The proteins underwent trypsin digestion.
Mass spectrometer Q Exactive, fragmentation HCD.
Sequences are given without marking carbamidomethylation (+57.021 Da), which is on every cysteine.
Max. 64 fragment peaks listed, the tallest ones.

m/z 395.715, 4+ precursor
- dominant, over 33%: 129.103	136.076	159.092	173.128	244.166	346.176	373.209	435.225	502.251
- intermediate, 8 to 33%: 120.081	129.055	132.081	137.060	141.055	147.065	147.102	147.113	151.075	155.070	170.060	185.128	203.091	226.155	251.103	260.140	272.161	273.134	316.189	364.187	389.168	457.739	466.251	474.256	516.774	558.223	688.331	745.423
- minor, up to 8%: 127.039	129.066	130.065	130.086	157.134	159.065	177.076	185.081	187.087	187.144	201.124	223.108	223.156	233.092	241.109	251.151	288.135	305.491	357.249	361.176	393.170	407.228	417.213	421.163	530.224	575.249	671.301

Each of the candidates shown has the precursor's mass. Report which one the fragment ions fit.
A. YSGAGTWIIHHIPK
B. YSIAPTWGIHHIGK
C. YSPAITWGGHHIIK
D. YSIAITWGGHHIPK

Selected: D, YSIAITWGGHHIPK. b and y ions matched to peaks: 5 for A, 5 for B, 4 for C and 10 for D.

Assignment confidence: very strong
Ion assignments:
* 129.103 = y1-H2O
* 130.086 = y1-NH3
* 136.076 = immonium Y
* 147.113 = y1
* 157.134 = internal IA-CO
* 159.092 = immonium W
* 173.128 = internal SI-CO
* 185.128 = internal IA
* 201.124 = internal SI
* 223.108 = a2
* 223.156 = internal HI-CO
* 226.155 = y2-H2O
* 233.092 = b2-H2O
* 244.166 = y2
* 251.103 = b2
* 251.151 = internal HI
* 260.140 = internal TW-CO
* 272.161 = internal SIA
* 288.135 = internal TW
* 316.189 = y5++
* 346.176 = b3-H2O
* 357.249 = y3
* 364.187 = b3
* 373.209 = y7++
* 389.168 = internal GGHH
* 407.228 = a4
* 417.213 = b4-H2O
* 435.225 = b4
* 457.739 = y8-NH3++
* 466.251 = y8++
* 516.774 = y9++